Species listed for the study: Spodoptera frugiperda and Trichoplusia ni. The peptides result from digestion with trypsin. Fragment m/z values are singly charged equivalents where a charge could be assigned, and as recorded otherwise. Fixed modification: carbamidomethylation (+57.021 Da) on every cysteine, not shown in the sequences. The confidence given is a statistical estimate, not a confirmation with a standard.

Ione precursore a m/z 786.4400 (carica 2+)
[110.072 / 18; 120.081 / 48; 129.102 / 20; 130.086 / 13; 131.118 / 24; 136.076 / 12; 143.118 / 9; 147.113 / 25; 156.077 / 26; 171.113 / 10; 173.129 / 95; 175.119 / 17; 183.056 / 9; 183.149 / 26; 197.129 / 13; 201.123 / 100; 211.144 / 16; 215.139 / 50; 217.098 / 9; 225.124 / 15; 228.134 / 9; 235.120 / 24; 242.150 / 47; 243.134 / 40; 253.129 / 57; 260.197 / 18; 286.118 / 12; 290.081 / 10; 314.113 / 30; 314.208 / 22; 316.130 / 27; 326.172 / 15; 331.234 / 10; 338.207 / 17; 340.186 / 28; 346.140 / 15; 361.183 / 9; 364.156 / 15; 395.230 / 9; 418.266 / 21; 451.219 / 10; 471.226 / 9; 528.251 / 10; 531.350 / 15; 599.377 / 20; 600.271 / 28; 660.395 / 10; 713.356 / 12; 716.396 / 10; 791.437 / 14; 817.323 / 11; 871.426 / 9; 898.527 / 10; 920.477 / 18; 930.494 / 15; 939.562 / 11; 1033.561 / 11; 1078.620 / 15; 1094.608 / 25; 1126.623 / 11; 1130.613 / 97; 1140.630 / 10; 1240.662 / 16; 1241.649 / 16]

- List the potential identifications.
  SIIQPLEMEISALK, 99%

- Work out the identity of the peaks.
  147.113 [y1] | 260.197 [y2] | 331.234 [y3] | 418.266 [y4] | 531.350 [y5] | 660.395 [y6] | 791.437 [y7] | 920.477 [y8] | 1033.561 [y9] | 1130.613 [y10] | 201.123 [b2] | 314.208 [b3] | 1241.649 [b11] | 129.102 [y1-H2O] | 130.086 [y1-NH3] | 1240.662 [y11-H2O] | 173.129 [a2] | 340.186 [int PLE] | 471.226 [int PLEM] | 600.271 [int PLEME] | 713.356 [int PLEMEI]

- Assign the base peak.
  m/z: 201.123 | Ion: b2 | Description: the first 2 residues (SI), charge 1+

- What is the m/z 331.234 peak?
  The annotation at m/z 331.234 is y3, which stands for the last 3 residues (ALK), charge 1+.

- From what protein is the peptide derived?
  Rab GTPase-binding effector protein 1 isoform X1 (LOC118269293, A0A9R0EK06, Spodoptera frugiperda), residues 170 to 183; it is shared, with other genes numbering 1.

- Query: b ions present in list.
  b2, b3 and b11.